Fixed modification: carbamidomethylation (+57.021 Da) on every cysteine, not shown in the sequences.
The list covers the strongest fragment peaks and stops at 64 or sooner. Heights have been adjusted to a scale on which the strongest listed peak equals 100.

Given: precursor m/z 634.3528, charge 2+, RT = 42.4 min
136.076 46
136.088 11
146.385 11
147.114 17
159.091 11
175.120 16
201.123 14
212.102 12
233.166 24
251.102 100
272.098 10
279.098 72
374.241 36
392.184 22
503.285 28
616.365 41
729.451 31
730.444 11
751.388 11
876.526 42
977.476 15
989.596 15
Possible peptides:
#1 DYLFLIENLK: almost certain
Formula: C61H94N12O17
Monoisotopic mass: 1266.6860 Da
Precursor mass error: +4.0 ppm
Share of listed intensity explained: 75%
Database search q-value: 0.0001
Peak labels: Y immonium 136.076, y_1 147.114, a_2 251.102, b_2 279.098, y_3 374.241, b_3 392.184, y_4 503.285, y_5 616.365, y_6 729.451, y_7 876.526, y_8 989.596

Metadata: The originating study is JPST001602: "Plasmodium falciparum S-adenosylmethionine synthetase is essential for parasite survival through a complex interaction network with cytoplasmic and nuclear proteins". Sample conditions: organism: Plasmodium falciparum; strain: NF54; extract: streptavidin pull-down of biotinylated proteins; method: nanoLC-MS/MS Orbitrap Exploris 480 DDA positive mode. Digestion of the proteins employed trypsin. MS2 fragmentation method: HCD.